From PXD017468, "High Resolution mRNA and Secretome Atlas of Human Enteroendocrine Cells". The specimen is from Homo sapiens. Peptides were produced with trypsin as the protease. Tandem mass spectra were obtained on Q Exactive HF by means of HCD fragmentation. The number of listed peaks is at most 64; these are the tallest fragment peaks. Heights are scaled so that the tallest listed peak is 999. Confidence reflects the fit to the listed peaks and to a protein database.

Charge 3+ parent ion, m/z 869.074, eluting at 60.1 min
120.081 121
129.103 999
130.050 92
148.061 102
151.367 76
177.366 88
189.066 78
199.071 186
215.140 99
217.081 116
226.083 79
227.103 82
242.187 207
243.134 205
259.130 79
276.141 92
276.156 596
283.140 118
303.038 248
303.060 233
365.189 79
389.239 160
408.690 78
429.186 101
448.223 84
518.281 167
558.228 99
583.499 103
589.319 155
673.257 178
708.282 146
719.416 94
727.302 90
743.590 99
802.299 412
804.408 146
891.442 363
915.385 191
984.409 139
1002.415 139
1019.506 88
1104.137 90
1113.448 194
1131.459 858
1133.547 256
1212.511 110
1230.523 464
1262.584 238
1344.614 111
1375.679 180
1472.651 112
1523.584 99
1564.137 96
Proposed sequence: HSGFEDELSEVLENQSSQAELKE
Certainty: secure, 99%
PTMs: none | Chemical formula: C109H169N29O45 | Theoretical neutral mass: 2604.1827 Da | Cleavages seen: 18 of 22 | From protein: Chromogranin-A (CHGA, P10645) | Protein positions: 97-119 | Species: Homo sapiens | Neutral mass: 2604.200 Da | Order not shown by the fragments: H1-F4, S17-Q18
Annotation:
mz,ion
1131.459,b(10)
276.156,y(2)
1230.523,b(11)
802.299,b(7)
891.442,y(8)
1133.547,y(10)
1262.584,y(11)
242.187,int LK
243.134,int EL
1113.448,b(10)-H2O
915.385,b(8)
199.071,int SE-H2O
1375.679,y(12)
673.257,b(6)
518.281,y(4)
389.239,y(3)
589.319,y(5)
804.408,y(7)
1002.415,b(9)
984.409,b(9)-H2O
120.081,imm(F)
217.081,int SE
1472.651,b(13)
1212.511,b(11)-H2O
148.061,y(1)
429.186,b(4)
215.140,int EL-CO
558.228,b(5)
130.050,y(1)-H2O
1019.506,y(9)
259.130,y(2)-NH3